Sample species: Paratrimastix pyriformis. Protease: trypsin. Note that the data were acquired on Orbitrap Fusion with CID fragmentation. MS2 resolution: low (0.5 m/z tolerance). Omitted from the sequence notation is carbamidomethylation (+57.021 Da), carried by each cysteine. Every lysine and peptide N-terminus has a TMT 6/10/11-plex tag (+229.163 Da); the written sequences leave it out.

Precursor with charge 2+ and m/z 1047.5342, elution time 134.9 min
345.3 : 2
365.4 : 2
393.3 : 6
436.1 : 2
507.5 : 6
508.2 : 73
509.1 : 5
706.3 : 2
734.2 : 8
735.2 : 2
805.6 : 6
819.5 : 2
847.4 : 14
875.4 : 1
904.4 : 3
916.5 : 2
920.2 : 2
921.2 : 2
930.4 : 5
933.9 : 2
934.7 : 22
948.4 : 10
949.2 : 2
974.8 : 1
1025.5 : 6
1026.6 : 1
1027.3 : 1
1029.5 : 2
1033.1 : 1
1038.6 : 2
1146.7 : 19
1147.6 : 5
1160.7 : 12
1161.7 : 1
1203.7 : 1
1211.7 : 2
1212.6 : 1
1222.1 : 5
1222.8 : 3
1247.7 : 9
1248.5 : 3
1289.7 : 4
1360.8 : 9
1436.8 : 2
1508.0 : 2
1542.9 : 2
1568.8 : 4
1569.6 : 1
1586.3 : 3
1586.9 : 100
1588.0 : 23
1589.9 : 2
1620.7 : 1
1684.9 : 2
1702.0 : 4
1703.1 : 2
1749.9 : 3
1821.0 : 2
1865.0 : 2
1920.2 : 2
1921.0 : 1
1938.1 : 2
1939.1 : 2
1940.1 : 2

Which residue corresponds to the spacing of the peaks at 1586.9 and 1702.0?
The peaks are 115.1 apart, matching aspartate (D) with residue mass 115.0.

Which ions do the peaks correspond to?
y_3 +AVR 345.3, y_7 805.6, y_8 +E 934.7, y_10 +PD 1146.7, y_11 +T 1247.7, y_12 +L 1360.8, y_14 +PE 1586.9, y_15 +D 1702.0, b_1 +Y 393.3, b_2 +D 508.2, b_5 +PEL 847.4, b_6 +T 948.4, b_8 +PD 1160.7, b_9 +E 1289.7, b_10 +F 1436.8, b_11 +A 1508.0, b_13 +LE 1749.9, y_14-H2O 1568.8, a_5 819.5, b_2 isotope 509.1, b_6 isotope 949.2, y_10 isotope 1147.6, b_8 isotope 1161.7, y_14-H2O isotope 1569.6, y_14 isotope 1588.0, y_15 isotope 1703.1

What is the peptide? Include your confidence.
YDPELTPDEFALEAVR, probability 0.99

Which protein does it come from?
YjjI family glycine radical enzyme (PAPYR_3993, A0ABQ8UL40), residues 208 to 223.

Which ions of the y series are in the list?
y3, y7, y8, y10, y11, y12, y14 and y15.